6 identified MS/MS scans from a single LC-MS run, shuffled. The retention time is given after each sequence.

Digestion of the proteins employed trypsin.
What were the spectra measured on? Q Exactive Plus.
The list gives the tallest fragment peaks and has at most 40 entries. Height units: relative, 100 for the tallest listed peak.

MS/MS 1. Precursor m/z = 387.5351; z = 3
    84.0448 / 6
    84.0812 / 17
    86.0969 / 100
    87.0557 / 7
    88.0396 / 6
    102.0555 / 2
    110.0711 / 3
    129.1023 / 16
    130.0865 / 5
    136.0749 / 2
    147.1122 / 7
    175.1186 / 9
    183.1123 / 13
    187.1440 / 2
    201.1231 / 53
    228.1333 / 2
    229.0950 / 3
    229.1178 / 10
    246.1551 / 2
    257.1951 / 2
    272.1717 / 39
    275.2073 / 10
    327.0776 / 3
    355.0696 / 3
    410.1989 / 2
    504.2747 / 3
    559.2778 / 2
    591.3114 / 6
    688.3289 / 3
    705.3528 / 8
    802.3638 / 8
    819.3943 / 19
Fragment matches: 84.08 (K-NH3 immonium), 86.10 (L/I immonium), 87.06 (N immonium), 88.04 (D immonium), 129.10 (y1-H2O), 130.09 (y1-NH3), 147.11 (y1), 201.12 (a2), 228.13 (internal-IN), 229.10 (internal-NN), 229.12 (b2), 257.20 (y2-H2O), 275.21 (y2), 410.20 (y7²⁺), 504.27 (y4), 591.31 (y5), 688.33 (y6-NH3), 705.35 (y6), 802.36 (y7-NH3), 819.39 (y7)
Peptide: LDINNSNDKK 99%
Elution time: 26.0 minutes

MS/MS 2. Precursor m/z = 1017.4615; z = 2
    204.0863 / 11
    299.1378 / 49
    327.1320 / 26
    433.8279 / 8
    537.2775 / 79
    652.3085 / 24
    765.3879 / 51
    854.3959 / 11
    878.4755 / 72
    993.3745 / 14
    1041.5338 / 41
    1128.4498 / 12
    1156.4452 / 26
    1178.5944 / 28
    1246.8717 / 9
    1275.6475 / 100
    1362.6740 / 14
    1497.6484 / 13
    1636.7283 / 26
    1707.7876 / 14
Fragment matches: 299.14 (a2), 327.13 (b2), 537.28 (y4), 652.31 (y5), 765.39 (y6), 854.40 (y15²⁺), 878.48 (y7), 993.37 (b9), 1041.53 (y8), 1128.45 (a10), 1156.45 (b10), 1178.59 (y9), 1275.65 (y10), 1362.67 (y11), 1497.65 (b13), 1636.73 (y14), 1707.79 (y15)
Peptide: YYAGGC[Carbamidomethyl]SPHYILDTNFR 99%
Elution time: 101.3 minutes

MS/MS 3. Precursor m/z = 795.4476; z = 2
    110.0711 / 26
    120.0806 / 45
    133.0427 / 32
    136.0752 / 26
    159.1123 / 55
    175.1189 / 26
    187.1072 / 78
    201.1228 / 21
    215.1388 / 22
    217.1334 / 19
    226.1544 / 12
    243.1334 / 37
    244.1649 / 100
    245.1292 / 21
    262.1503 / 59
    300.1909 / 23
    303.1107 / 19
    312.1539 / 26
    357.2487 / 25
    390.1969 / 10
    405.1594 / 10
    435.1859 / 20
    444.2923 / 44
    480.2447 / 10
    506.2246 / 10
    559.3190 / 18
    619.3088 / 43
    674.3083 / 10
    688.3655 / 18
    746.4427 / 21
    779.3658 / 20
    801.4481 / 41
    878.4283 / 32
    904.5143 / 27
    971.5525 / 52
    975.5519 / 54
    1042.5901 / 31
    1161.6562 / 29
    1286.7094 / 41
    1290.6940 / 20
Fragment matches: 120.08 (F immonium), 159.11 (a2), 187.11 (b2), 226.15 (y2-H2O), 244.16 (y2), 300.19 (b3), 357.25 (y3), 435.19 (internal-SAFE), 746.44 (y6), 904.51 (y8), 975.55 (y9), 1161.66 (y11), 1290.69 (y12)
Peptide: SVIESVASAFEIIPK 90%
Elution time: 159.5 minutes

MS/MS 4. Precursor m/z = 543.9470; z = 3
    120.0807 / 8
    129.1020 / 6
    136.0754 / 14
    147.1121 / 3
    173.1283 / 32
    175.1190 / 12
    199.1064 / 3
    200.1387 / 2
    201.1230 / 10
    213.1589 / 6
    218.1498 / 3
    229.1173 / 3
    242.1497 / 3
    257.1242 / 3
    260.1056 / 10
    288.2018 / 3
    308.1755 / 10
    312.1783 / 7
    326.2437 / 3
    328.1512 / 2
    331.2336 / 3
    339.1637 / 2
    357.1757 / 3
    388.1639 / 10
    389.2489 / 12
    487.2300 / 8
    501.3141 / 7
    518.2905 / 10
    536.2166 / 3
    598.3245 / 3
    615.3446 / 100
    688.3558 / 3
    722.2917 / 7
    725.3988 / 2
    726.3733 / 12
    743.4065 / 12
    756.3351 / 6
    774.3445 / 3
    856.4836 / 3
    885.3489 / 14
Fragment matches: 173.13 (internal-SL-CO), 175.12 (y1), 201.12 (internal-SL), 229.12 (internal-VE), 242.15 (internal-LQ), 257.12 (internal-QQ), 260.11 (b2), 288.20 (y2), 308.18 (y5²⁺), 328.15 (internal-PET), 339.16 (internal-QVE-H2O), 357.18 (internal-QVE), 388.16 (b3), 389.25 (y3), 487.23 (b4), 518.29 (y4), 598.32 (y5-NH3), 615.34 (y5), 725.40 (y6-H2O), 726.37 (y6-NH3), 743.41 (y6), 756.34 (b7-H2O), 774.34 (b7), 856.48 (y7)
Peptide: MQQVEASLQPETLR 99%
Elution time: 83.6 minutes

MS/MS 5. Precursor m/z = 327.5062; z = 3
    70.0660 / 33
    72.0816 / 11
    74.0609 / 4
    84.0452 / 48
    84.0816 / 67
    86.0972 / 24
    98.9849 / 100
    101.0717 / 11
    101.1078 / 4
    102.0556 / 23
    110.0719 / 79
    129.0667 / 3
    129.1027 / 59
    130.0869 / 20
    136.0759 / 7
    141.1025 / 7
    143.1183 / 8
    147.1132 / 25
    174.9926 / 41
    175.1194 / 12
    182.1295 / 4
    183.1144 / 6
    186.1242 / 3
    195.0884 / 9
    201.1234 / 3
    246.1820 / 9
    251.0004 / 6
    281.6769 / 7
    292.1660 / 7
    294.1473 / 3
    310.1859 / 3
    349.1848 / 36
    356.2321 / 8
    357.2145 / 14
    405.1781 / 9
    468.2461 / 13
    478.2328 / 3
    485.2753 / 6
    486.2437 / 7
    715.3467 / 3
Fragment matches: 72.08 (V immonium), 74.06 (y1²⁺), 84.05 (E-H2O immonium), 84.08 (K-NH3 immonium), 101.07 (Q immonium), 101.11 (a1), 102.06 (E immonium), 129.10 (y1-H2O), 130.09 (y1-NH3), 136.08 (Y immonium), 147.11 (y1), 246.18 (y2), 292.17 (b2), 349.18 (b3), 356.23 (y3-H2O), 357.21 (y3-NH3), 478.23 (b4), 485.28 (y4-H2O)
Peptide: KYGEEQVK 99%
Elution time: 22.5 minutes

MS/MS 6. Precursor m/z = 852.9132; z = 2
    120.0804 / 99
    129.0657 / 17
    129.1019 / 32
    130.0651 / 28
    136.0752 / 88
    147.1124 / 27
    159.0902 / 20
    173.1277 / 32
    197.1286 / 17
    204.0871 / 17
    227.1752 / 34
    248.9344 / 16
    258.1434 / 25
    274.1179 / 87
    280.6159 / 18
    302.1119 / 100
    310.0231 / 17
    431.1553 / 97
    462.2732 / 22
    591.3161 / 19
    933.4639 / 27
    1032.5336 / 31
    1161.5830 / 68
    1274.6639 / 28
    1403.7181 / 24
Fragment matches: 129.10 (y1-H2O), 147.11 (y1), 159.09 (W immonium), 274.12 (a2), 302.11 (b2), 431.16 (b3), 462.27 (y4), 591.32 (y5), 933.46 (y8), 1032.53 (y9), 1161.58 (y10), 1274.66 (y11), 1403.72 (y12)
Peptide: DWEIEVDQVEAMIK 99%
Elution time: 158.0 minutes